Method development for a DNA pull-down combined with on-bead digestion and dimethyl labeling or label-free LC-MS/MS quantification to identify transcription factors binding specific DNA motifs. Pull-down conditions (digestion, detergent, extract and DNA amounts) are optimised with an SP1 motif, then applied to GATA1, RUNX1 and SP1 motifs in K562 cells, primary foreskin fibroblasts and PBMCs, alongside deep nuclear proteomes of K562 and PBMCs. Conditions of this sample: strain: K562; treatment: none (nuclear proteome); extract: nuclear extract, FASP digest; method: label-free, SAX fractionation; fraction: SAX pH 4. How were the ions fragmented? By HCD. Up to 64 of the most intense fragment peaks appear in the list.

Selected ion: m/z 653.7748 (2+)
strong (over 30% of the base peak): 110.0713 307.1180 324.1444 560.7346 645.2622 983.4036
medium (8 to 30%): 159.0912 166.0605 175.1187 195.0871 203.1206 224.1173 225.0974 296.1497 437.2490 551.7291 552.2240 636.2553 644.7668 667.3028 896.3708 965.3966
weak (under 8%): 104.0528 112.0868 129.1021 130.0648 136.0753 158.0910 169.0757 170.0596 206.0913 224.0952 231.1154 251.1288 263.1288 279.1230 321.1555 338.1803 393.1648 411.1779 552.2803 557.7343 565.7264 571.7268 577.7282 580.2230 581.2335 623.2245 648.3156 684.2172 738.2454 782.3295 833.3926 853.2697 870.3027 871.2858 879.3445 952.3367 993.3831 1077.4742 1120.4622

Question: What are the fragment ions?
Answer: 175.1187 y1, 338.1803 y2, 437.2490 y3, 552.2803 y4, 667.3028 y5, 782.3295 y6, 896.3708 y7, 983.4036 y8, 1120.4622 y9, 560.7346 y9(2+), 324.1444 b2, 411.1779 b3, 870.3027 b7, 158.0910 y1-NH3, 321.1555 y2-NH3, 879.3445 y7-NH3, 965.3966 y8-H2O, 551.7291 y9-H2O(2+), 552.2240 y9-NH3(2+), 393.1648 b3-H2O, 623.2245 b5-NH3, 738.2454 b6-NH3, 853.2697 b7-NH3, 952.3367 b8-NH3, 296.1497 a2, 644.7668 prec-H2O(2+), 645.2622 prec-NH3(2+), 225.0974 internal HS, 110.0713 Imm-H, 112.0868 Imm-R-NH3, 136.0753 Imm-Y, 159.0912 Imm-W

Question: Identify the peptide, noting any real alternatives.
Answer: WHSNDDDVYR - 99%

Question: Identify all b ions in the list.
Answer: b2, b3 and b7.

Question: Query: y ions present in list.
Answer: y1, y2, y3, y4, y5, y6, y7, y8 and y9.